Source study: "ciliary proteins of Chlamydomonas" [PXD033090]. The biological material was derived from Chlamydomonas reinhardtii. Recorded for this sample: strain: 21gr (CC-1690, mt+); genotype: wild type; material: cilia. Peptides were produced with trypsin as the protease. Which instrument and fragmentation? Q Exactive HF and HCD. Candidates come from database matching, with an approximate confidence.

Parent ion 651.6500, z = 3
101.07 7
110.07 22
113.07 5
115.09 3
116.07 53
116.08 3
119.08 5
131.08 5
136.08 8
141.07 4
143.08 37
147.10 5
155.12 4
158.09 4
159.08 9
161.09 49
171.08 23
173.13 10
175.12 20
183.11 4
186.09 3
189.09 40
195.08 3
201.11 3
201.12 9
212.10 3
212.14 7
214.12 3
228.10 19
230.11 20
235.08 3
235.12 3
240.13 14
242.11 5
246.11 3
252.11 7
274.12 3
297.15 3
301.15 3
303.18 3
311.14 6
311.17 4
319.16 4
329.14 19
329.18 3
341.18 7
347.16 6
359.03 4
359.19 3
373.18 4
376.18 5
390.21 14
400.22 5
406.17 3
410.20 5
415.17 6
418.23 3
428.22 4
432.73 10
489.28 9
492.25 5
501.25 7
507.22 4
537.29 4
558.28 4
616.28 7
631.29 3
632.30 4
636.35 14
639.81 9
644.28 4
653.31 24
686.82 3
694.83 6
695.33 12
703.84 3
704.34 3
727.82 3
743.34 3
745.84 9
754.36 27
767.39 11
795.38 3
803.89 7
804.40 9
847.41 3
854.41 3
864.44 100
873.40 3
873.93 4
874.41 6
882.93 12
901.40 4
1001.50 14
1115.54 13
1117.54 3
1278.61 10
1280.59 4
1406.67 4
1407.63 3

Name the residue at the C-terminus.
R = arginine.

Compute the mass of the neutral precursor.
1951.928 Da, calculated as (m/z − 1.00728) × 3.

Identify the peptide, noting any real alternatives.
#1 STGTVTQYNHPMFVSQR (99%)

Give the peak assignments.
- imm Q, 101.07
- imm H, 110.07
- internal TG-CO, 131.08
- imm Y, 136.08
- internal TG-H2O, 141.07
- y_1-NH3, 158.09
- internal TG, 159.08
- a_2, 161.09
- b_2-H2O, 171.08
- internal TV-CO, 173.13
- y_1, 175.12
- internal TV-H2O, 183.11
- b_2, 189.09
- internal TV, 201.12
- internal TQ-H2O, 212.10
- b_3-H2O, 228.10
- internal TQ, 230.11
- internal HP, 235.12
- b_3, 246.11
- internal NH, 252.11
- y_2, 303.18
- internal VTQ-H2O, 311.17
- a_4, 319.16
- b_4-H2O, 329.14
- internal VTQ, 329.18
- b_4, 347.16
- internal TGTV, 359.19
- y_3-NH3, 373.18
- y_3, 390.21
- internal QYN, 406.17
- internal YNH, 415.17
- b_5-H2O, 428.22
- y_7++, 432.73
- y_4, 489.28
- y_8-H2O++, 492.25
- y_8++, 501.25
- internal TQYN, 507.22
- y_9++, 558.28
- y_10-NH3++, 631.29
- y_5, 636.35
- y_10++, 639.81
- y_11-H2O++, 694.83
- y_11-NH3++, 695.33
- y_11++, 703.84
- y_11++ M+1, 704.34
- y_12-NH3++, 745.84
- y_12++, 754.36
- y_6, 767.39
- y_13-NH3++, 795.38
- y_13++, 803.89
- y_13++ M+1, 804.40
- y_7-NH3, 847.41
- y_14++, 854.41
- y_7, 864.44
- y_15-H2O++, 873.93
- y_15-NH3++, 874.41
- y_15++, 882.93
- y_8, 1001.50
- y_9, 1115.54
- y_10, 1278.61
- y_11, 1406.67

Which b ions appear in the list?
b2, b3 and b4.

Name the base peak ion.
m/z 864.44: y_7, the last 7 residues (PMFVSQR), charge 1+.

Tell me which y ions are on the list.
y1, y2, y3, y4, y5, y6, y7, y8, y9, y10, y11, y12, y13, y14 and y15.

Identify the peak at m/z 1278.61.
The signal at m/z 1278.61 corresponds to y_10, namely the last 10 residues (YNHPMFVSQR), charge 1+.